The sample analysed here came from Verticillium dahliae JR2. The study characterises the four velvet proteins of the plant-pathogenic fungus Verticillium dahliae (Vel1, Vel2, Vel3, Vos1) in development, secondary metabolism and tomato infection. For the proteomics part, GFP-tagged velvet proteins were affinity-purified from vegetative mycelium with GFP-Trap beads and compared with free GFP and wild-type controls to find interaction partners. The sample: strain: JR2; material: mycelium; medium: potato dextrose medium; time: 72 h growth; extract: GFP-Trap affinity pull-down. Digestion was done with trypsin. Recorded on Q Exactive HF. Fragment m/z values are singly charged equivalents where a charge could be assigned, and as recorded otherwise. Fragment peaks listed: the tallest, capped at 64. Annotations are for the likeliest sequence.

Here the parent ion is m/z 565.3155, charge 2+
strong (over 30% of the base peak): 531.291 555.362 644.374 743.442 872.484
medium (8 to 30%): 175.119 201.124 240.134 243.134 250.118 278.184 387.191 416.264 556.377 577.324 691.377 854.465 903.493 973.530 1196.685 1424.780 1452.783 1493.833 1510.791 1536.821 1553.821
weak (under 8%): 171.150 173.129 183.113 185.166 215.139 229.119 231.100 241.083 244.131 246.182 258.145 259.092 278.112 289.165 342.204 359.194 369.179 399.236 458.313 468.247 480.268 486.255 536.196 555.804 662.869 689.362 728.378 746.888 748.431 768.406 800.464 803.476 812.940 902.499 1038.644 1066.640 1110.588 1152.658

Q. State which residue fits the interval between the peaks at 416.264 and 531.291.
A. For a gap of 115.027, the match is aspartate (D), with residue mass 115.027.

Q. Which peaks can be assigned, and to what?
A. SL-CO internal = 173.129, y(1) = 175.119, SL-H2O internal = 183.113, SL internal = 201.124, LE-CO internal = 215.139, EV internal = 229.119, b(3)-H2O = 240.134, LE internal = 243.134, b(3) = 258.145, LEV internal = 342.204, a(4) = 359.194, b(4)-H2O = 369.179, b(4) = 387.191, y(3)-NH3 = 399.236, y(3) = 416.264, b(5)-H2O = 468.247, b(5) = 486.255, y(4) = 531.291, y(5) = 644.374, y(6) = 743.442, y(7)-H2O = 854.465, y(7) = 872.484

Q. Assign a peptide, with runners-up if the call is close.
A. GSLEVLDQLR, 0.99

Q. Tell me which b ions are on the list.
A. b3, b4 and b5.

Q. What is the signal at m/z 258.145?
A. The peak at m/z 258.145 is the ion b(3), which here means the first 3 residues (GSL), charge 1+.

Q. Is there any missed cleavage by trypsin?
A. It has none.

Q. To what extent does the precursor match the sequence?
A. The calculated m/z comes out at 565.3142, for an error of +2.3 ppm.